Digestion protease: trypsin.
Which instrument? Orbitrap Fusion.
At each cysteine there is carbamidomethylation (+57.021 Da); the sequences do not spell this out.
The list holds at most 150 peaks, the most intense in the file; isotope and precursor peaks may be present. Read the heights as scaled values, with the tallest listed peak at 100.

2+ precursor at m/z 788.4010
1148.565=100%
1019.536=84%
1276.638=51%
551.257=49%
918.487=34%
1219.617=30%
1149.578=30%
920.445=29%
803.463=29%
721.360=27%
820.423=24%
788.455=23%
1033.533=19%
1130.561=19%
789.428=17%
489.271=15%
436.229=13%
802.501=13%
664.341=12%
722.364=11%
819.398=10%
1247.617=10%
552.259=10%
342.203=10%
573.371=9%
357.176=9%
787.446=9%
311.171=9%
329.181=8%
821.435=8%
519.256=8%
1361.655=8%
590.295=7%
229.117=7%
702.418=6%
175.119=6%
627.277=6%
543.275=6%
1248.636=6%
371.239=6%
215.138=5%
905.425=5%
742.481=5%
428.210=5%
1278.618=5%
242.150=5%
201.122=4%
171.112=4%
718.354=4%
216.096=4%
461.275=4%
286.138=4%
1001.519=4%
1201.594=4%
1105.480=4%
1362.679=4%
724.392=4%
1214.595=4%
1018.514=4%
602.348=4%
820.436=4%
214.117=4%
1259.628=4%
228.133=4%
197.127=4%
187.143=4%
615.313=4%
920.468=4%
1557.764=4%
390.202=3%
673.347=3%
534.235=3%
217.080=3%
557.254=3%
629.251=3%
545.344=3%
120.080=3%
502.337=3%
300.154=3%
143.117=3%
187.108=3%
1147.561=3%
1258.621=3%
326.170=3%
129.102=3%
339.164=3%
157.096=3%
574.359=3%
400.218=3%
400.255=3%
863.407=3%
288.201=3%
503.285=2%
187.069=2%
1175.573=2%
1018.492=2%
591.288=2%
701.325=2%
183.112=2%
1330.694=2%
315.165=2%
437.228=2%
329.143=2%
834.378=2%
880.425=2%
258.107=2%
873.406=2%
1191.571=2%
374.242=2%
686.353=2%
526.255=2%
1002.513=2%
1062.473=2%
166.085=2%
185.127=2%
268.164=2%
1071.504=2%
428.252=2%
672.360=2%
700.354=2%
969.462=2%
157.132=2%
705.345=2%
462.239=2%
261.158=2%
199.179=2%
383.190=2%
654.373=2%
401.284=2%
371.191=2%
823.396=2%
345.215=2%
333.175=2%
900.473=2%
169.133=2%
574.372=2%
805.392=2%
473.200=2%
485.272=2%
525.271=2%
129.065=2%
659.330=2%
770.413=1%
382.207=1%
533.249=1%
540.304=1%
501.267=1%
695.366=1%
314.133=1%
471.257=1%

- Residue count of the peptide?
  The peptide is 14 residues long.

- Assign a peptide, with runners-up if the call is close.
  LTNVDLTTQAGWEK
Est. probability: 99%

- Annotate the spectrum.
  462.239 = y(3) | 519.256 = y(4) | 590.295 = y(5) | 718.354 = y(6) | 819.398 = y(7) | 920.445 = y(8) | 1033.533 = y(9) | 1148.565 = y(10) | 1247.617 = y(11) | 1361.655 = y(12) | 215.138 = b(2) | 329.181 = b(3) | 428.252 = b(4) | 543.275 = b(5) | 129.102 = y(1)-H2O | 700.354 = y(6)-H2O | 701.325 = y(6)-NH3 | 1130.561 = y(10)-H2O | 615.313 = y(11)-H2O++ | 197.127 = b(2)-H2O | 311.171 = b(3)-H2O | 525.271 = b(5)-H2O | 526.255 = b(5)-NH3 | 187.143 = a(2) | 400.255 = a(4) | 315.165 = internal TNV | 329.143 = internal NVD | 1149.578 = y(10) M+1

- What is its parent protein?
  Collagen-binding protein (APY09_03365, A0A0V8RZB3), residues 109 to 122 (not unique: other genes encoding it, 1).

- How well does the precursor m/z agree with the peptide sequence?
  That is an error of -4.2 ppm, since the calculated m/z is 788.4043.

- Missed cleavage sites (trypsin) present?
  None.